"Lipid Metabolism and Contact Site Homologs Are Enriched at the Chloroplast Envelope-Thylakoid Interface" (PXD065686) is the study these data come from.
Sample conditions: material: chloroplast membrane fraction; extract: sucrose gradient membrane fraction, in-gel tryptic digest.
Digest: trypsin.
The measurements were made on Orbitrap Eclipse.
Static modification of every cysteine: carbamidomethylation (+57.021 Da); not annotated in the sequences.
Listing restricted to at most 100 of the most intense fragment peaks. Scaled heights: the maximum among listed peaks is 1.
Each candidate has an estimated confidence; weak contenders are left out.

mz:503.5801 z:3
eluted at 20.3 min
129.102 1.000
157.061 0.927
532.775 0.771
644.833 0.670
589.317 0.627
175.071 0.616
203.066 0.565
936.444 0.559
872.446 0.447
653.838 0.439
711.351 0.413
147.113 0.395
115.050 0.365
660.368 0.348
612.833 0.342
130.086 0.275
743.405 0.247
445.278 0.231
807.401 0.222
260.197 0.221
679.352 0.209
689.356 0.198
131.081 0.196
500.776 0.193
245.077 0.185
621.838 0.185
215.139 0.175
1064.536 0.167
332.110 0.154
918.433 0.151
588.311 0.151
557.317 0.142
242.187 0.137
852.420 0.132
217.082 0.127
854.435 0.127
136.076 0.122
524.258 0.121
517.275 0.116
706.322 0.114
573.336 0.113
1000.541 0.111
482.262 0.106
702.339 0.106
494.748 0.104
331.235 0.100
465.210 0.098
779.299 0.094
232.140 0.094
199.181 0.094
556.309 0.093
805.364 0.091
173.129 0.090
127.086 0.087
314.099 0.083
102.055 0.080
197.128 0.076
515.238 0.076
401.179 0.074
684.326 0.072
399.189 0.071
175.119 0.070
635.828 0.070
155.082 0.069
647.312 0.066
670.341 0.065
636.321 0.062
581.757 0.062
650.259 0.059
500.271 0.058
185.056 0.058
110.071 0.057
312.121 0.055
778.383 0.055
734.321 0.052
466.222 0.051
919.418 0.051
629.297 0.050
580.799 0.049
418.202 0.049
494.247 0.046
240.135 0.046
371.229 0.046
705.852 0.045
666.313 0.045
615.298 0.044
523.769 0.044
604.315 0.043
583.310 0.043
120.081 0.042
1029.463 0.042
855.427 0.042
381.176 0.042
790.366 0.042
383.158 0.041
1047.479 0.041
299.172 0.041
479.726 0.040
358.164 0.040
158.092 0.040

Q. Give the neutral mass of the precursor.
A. 1507.718 Da [(m/z − 1.00728) × 3].

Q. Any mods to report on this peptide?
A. Yes. What should be reported: oxidation on M7.

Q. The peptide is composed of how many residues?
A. Number of residues: 13.

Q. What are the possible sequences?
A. SDELKEM(+15.99)SQNALK (confidence 99%)

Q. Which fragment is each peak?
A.
129.102 → y1-H2O
532.775 → y9++
644.833 → y11-H2O++
589.317 → y10++
175.071 → a2
203.066 → b2
936.444 → y8
872.446 → y8-CH4SO
653.838 → y11++
711.351 → y12++
147.113 → y1
660.368 → y6
130.086 → y1-NH3
743.405 → y7-CH4SO
445.278 → y4
807.401 → y7
260.197 → y2
679.352 → y12-CH4SO++
500.776 → y9-CH4SO++
245.077 → int DE
621.838 → y11-CH4SO++
1064.536 → y9
332.110 → b3
918.433 → y8-H2O
557.317 → y10-CH4SO++
242.187 → y2-H2O
217.082 → int DE-CO
524.258 → y9-NH3++
573.336 → y5
1000.541 → y9-CH4SO
331.235 → y3
556.309 → y5-NH3
314.099 → b3-H2O
102.055 → E immonium
401.179 → int SQNA
684.326 → b6-H2O
500.271 → int ELKE
185.056 → b2-H2O
919.418 → y8-NH3
580.799 → y10-NH3++
371.229 → int ELK
523.769 → y9-H2O++
299.172 → int NAL
358.164 → int DEL
Another precursor seems to contribute: GPYTAVADGR [z=2] - b2 155.082, y1 175.119, y2 232.140, y4 418.202, y5 517.275, y6 588.311, y7 689.356, y8 852.420